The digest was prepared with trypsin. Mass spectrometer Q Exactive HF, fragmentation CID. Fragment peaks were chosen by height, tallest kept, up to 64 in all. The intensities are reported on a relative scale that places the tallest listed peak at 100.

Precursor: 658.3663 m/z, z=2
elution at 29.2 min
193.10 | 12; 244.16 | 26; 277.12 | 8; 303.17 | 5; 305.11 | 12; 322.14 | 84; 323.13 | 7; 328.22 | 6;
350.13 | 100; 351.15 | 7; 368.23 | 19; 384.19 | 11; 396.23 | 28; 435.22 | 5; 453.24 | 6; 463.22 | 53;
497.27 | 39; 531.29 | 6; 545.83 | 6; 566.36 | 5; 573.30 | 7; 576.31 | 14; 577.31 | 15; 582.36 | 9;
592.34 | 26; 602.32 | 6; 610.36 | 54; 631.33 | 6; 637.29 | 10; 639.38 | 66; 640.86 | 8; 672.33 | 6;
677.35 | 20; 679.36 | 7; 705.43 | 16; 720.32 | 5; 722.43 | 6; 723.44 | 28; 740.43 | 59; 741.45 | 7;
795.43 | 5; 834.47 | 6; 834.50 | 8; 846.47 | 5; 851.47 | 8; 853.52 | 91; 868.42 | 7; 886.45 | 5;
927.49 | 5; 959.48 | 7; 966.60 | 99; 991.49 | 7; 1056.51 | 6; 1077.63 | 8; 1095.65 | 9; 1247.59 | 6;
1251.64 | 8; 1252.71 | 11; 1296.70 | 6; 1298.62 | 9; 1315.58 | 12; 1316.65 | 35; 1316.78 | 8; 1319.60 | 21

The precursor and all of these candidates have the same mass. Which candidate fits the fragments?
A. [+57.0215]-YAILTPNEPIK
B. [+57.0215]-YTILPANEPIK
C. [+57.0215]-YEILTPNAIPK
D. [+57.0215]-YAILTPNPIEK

Which one? C, [+57.0215]-YEILTPNAIPK. Matched b and y ions stand at 2 for A, 4 for B, 11 for C and 2 for D.

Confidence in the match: 85%
Marked peaks:
m/z 193.10: a1
m/z 244.16: y2
m/z 322.14: a2
m/z 328.22: internal ILT
m/z 350.13: b2
m/z 396.23: internal PNAI
m/z 435.22: a3
m/z 463.22: b3
m/z 576.31: b4
m/z 639.38: y6
m/z 677.35: b5
m/z 722.43: y7-H2O
m/z 740.43: y7
m/z 853.52: y8
m/z 959.48: b8
m/z 966.60: y9
m/z 1077.63: y10-H2O
m/z 1095.65: y10